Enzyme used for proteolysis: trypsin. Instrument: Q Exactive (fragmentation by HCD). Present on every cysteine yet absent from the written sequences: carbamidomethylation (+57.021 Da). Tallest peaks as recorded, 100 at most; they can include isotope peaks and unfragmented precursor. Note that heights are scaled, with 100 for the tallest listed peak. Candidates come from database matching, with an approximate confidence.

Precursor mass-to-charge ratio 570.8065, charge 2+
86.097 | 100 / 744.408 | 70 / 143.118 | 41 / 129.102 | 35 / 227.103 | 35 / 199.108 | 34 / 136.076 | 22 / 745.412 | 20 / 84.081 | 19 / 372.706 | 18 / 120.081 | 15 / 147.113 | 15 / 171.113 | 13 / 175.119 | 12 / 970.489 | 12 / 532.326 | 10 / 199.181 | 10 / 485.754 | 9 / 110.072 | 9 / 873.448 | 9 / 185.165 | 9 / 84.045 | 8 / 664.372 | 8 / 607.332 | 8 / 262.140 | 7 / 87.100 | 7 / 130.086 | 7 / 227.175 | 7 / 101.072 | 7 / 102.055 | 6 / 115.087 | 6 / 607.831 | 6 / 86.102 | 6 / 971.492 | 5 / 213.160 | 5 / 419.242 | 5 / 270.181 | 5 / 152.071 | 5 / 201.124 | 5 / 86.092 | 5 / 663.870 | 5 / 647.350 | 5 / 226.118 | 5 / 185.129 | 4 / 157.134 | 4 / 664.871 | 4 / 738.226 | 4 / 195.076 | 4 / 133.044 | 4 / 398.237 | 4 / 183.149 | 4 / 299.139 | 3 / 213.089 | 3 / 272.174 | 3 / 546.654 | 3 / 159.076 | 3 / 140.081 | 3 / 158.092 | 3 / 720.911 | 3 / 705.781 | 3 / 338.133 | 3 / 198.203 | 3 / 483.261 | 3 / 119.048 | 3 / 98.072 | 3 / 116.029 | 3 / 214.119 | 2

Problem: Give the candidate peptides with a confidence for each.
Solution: GIPEPDLMIR, high

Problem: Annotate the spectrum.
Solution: 175.119 -> y1, 419.242 -> y3, 532.326 -> y4, 647.350 -> y5, 744.408 -> y6, 372.706 -> y6^2, 873.448 -> y7, 970.489 -> y8, 485.754 -> y8^2, 171.113 -> b2, 158.092 -> y1-NH3, 143.118 -> a2, 199.108 -> int. PE-CO, 213.089 -> int. PD, 227.103 -> int. PE, 84.045 -> imm(E-H2O), 86.097 -> imm(L/I), 102.055 -> imm(E), 87.100 -> imm(L/I)+i, 745.412 -> y6+i, 971.492 -> y8+i

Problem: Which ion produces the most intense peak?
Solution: The signal at m/z 86.097 corresponds to imm(L/I), namely the immonium ion of leucine or isoleucine.

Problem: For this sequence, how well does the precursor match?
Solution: Theoretical m/z 570.8077; mass error -2.1 ppm.

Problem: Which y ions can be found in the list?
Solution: y1, y3, y4, y5, y6, y7 and y8.

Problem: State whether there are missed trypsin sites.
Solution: It has none.